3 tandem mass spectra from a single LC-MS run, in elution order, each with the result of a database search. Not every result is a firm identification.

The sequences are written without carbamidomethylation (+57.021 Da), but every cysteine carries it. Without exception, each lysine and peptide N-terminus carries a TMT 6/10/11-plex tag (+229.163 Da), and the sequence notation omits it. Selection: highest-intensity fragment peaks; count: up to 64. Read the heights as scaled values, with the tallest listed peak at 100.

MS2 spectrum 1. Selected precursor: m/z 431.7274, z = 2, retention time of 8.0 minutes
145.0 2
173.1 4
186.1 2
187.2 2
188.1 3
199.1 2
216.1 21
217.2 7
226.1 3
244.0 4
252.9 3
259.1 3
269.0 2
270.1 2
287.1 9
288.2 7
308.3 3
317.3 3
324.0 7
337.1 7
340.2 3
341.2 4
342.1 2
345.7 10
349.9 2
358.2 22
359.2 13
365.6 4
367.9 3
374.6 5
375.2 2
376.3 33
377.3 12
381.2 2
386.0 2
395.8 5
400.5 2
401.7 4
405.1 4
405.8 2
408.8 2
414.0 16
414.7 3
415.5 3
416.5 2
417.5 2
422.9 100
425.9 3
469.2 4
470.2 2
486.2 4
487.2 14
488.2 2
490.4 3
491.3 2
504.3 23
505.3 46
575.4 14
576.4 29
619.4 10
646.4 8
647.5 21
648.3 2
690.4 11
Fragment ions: none made
Possible peptides: not identified

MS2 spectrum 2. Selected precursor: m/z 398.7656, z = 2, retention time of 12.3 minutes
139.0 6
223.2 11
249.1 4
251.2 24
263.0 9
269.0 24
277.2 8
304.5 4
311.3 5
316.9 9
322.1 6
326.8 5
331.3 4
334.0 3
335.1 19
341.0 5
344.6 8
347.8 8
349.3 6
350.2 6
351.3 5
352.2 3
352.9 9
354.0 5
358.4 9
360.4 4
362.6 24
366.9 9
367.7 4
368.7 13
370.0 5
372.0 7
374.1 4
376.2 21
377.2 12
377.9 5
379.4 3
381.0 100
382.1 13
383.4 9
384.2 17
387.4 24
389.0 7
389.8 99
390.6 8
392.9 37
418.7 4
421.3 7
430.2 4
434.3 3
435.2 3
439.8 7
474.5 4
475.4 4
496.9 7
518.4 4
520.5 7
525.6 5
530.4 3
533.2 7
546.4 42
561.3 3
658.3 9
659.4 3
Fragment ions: none made
Possible peptides: no reliable match

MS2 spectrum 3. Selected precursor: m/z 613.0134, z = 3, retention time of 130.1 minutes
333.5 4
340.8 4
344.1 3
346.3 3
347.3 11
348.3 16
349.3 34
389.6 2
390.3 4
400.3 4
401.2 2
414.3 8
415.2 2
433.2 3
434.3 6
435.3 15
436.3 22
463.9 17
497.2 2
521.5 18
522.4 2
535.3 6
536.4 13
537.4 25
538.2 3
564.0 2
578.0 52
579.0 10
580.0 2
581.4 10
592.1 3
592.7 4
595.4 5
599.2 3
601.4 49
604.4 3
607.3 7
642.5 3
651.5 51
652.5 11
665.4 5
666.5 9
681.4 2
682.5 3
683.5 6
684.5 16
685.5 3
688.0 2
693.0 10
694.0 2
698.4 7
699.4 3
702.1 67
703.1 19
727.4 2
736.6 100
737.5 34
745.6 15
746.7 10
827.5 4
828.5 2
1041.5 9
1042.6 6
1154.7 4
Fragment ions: none made
Possible peptides: no reliable match

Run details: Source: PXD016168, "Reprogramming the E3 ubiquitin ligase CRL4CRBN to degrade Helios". Organism of origin: Homo sapiens. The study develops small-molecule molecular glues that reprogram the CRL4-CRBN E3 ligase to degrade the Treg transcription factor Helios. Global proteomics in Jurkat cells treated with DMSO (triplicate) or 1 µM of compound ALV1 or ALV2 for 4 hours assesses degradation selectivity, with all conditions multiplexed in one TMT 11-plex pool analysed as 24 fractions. Recorded for this sample: run type: fraction series; strain: Jurkat; material: cells; health: T-cell acute lymphoblastic leukemia cell line; time: 4 hours; tmt channels: vehicle (DMSO) x3, ALV1 1 µM, ALV2 1 µM; fraction: 10. The protease here was trypsin. Spectra from Orbitrap Fusion Lumos, fragmentation method CID. Fragment m/z values are accurate only to about 0.5.